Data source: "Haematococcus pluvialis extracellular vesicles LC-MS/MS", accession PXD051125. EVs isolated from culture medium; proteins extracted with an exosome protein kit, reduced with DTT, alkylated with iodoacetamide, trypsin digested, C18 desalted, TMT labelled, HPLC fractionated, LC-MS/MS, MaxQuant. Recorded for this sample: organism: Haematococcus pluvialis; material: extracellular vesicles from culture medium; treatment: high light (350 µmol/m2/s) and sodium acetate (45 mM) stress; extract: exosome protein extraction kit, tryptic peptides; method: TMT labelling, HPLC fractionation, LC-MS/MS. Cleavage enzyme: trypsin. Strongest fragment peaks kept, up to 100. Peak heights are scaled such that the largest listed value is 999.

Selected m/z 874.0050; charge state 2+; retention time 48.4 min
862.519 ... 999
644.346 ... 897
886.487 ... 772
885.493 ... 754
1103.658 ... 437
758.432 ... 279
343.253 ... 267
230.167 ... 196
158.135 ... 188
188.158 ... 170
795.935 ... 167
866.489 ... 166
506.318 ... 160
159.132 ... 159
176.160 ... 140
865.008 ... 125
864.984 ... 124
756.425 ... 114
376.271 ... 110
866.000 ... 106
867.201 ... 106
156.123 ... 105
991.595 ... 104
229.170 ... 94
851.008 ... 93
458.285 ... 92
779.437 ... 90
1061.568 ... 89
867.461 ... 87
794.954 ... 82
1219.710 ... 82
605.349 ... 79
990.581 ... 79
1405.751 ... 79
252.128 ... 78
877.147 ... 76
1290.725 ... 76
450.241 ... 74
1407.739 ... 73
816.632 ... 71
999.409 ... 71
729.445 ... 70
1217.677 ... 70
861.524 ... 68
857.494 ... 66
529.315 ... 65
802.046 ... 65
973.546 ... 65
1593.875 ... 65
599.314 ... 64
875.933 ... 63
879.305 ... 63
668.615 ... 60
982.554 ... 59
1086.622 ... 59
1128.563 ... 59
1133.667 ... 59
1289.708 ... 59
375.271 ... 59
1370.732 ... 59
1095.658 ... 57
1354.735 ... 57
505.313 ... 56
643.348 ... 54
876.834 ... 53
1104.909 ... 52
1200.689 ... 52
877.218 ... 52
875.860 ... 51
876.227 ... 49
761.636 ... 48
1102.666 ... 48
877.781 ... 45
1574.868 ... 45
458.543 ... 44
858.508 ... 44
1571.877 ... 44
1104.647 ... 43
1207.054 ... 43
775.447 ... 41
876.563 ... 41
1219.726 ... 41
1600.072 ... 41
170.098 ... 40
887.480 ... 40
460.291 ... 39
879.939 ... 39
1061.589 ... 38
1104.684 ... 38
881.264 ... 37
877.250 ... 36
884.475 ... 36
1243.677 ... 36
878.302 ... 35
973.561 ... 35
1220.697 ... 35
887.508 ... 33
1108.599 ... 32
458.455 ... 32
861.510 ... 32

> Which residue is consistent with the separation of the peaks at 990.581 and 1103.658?
The step is 113.077; leucine or isoleucine (L/I) has residue mass 113.084 and matches it.

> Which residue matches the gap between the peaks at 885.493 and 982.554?
Subtraction gives 97.061, which matches the residue mass of proline (P) (97.053).

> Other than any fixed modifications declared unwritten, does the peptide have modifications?
Yes, the peptide is modified: a TMT 6/10/11-plex tag on the N-terminus and a TMT 6/10/11-plex tag on K11.

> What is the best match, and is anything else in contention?
#1 [+229.1629]-IDADLQPFIEK[+229.1629], secure, 99%

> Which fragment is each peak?
y1 at 376.271, y2 at 505.313, y5 at 862.519, y6 at 990.581, y7 at 1103.658, y9 at 1289.708, b1 at 343.253, b2 at 458.285, b3 at 529.315, b4 at 644.346, b6 at 885.493, b7 at 982.554, y6-NH3 at 973.561, y7-NH3 at 1086.622, y8-H2O at 1200.689, b6-H2O at 867.461, b10-NH3 at 1354.735, a6 at 857.494, precursor-H2O++ at 865.008, tag ion at 230.167

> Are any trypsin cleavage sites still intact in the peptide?
The peptide contains none.

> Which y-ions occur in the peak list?
y1, y2, y5, y6, y7 and y9.

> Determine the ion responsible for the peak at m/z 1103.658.
m/z 1103.658 corresponds to y7, i.e. the last 7 residues (LQPFIEK), charge 1+.